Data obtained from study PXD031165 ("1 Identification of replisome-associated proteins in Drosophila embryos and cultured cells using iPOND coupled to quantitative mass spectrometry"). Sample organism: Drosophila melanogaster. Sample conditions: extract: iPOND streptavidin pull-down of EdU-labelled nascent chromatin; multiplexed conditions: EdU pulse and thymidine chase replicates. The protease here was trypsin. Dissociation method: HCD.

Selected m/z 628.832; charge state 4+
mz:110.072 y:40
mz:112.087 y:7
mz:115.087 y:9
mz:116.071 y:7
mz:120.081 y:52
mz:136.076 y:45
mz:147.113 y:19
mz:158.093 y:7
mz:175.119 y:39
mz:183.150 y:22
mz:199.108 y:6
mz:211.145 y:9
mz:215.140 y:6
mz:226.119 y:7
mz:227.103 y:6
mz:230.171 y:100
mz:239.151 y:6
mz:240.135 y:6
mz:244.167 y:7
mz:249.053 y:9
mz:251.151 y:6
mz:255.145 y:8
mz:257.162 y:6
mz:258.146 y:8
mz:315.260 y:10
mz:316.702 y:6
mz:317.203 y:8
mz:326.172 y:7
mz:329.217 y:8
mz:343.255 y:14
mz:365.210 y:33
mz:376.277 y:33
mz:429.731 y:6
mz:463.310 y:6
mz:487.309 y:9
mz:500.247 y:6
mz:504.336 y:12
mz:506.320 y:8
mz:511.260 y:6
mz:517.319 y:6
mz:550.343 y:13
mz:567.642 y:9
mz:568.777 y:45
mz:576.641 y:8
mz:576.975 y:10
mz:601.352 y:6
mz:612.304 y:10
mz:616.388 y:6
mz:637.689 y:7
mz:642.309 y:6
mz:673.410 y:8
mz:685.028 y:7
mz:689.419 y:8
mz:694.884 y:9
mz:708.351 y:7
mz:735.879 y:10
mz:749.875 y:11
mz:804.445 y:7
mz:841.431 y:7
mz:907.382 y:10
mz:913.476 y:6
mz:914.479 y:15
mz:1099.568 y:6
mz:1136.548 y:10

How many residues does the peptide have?
17 residues.

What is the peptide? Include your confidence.
  VREDEYDFSK[TMT6plex]PLDGQQK[TMT6plex] [99%]

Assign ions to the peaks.
230.171 -> cleaved tag, 120.081 -> b2-NH3++, 136.076 -> imm. Y, 376.277 -> y1+, 504.336 -> y2+, 749.875 -> b10++, 907.382 -> b7+, 487.309 -> y2-NH3+, 689.419 -> y4+, 804.445 -> y5+, 112.087 -> imm. R-NH3, 326.172 -> int PLD, 500.247 -> b4+, 316.702 -> y3++, 239.151 -> b2-NH3+

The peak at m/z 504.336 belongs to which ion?
The identity of the m/z 504.336 peak is y2+: the last 2 residues (QK), charge 1+.